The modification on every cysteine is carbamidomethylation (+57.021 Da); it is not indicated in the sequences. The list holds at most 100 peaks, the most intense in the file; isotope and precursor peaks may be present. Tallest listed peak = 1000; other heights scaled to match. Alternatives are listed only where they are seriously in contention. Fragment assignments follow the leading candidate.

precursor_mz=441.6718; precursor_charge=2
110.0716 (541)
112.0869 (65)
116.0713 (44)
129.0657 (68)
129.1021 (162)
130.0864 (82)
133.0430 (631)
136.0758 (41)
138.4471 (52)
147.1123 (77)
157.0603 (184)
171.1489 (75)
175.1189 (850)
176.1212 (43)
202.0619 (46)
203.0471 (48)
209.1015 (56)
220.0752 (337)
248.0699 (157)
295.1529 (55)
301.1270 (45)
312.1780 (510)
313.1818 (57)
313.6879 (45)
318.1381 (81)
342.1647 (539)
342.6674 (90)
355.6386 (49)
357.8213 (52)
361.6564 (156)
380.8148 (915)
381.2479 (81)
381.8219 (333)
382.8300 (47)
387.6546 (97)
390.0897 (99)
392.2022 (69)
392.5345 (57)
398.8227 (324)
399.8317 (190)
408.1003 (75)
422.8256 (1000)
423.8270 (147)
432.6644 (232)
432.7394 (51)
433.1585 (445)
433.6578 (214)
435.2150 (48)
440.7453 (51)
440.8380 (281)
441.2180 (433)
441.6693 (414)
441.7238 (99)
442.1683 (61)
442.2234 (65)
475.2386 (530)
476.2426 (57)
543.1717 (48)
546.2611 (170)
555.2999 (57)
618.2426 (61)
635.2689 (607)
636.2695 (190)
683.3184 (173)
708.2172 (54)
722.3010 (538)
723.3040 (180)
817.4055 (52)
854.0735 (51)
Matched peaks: 175.1189 (y(1) +R); 312.1780 (y(2) +H); 475.2386 (y(3) +Y); 635.2689 (y(4) +C); 318.1381 (y(4)²⁺); 722.3010 (y(5) +S); 361.6564 (y(5)²⁺); 248.0699 (b(2) +CS); 408.1003 (b(3) +C); 708.2172 (b(5) +YH); 295.1529 (y(2)-NH3); 618.2426 (y(4)-NH3); 390.0897 (b(3)-H2O); 133.0430 (a(1)); 220.0752 (a(2)); 432.6644 (prec-H2O²⁺); 433.1585 (prec-NH3²⁺); 441.6693 (prec²⁺); 301.1270 (internal YH); 110.0716 (imm H); 112.0869 (imm R-NH3); 136.0758 (imm Y); 176.1212 (y(1) isotope); 313.1818 (y(2) isotope); 433.6578 (prec-NH3²⁺ isotope); 442.1683 (prec²⁺ isotope); 476.2426 (y(3) isotope); 636.2695 (y(4) isotope); 723.3040 (y(5) isotope)
Peptide: CSCYHR
Posterior probability: 0.98
PTMs: only the fixed ones
Chemical formula: C34H51N13O11S2
Calculated monoisotopic mass: 881.3272 Da
Precursor mass error: +2.0 ppm
Matched intensity: 53%
Bond coverage: 5 of 5
Protein match: Mucin-2 (MUC2, Q02817)

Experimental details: The biological material was derived from Homo sapiens. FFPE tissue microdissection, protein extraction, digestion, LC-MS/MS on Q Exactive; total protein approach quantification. Protein cleavage by trypsin. Fragmentation: HCD.